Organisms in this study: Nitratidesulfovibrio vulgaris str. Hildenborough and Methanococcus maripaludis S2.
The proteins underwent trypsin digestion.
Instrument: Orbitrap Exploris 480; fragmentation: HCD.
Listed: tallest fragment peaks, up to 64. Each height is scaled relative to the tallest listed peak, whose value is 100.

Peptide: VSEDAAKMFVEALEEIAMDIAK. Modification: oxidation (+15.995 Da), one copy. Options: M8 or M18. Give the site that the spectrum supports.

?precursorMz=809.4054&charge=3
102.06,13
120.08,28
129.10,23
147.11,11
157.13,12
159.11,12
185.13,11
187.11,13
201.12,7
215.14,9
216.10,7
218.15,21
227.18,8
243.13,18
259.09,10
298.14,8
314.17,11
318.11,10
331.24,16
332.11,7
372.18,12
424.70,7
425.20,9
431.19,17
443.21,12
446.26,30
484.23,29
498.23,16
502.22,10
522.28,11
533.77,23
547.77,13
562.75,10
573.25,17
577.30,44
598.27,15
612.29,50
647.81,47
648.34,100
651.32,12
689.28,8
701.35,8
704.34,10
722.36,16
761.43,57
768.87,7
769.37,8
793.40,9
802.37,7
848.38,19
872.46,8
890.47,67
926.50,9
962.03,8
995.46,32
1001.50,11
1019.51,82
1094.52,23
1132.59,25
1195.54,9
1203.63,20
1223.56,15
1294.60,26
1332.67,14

The modification must be on M8, not on M18, to fit y6+ at 648.34, y8+ at 890.47 and y9+ at 1019.51. The modified site is M8, giving VSEDAAKM(ox)FVEALEEIAMDIAK.

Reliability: 0.99
Peak identities:
147.11  y1+
218.15  y2+
331.24  y3+
446.26  y4+
577.30  y5+
648.34  y6+
761.43  y7+
890.47  y8+
1019.51  y9+
1132.59  y10+
1203.63  y11+
1332.67  y12+
187.11  b2+
502.22  b5+
573.25  b6+
701.35  b7+
848.38  b8+
424.70  b8++
995.46  b9+
498.23  b9++
1094.52  b10+
547.77  b10++
1223.56  b11+
612.29  b11++
1294.60  b12+
647.81  b12++
704.34  b13++
768.87  b14++
129.10  y1-H2O+
201.12  y2-NH3+
872.46  y8-H2O+
1001.50  y9-H2O+
298.14  b3-H2O+
159.11  a2+
157.13  internal AL-CO
185.13  internal AL
215.14  internal LE-CO
243.13  internal LE
259.09  internal EE
314.17  internal EAL
318.11  internal AMD
332.11  internal SED
372.18  internal LEE
443.21  internal EALE
522.28  internal KM(ox)FV
102.06  Imm-E
120.08  Imm-F
769.37  b14++ 13C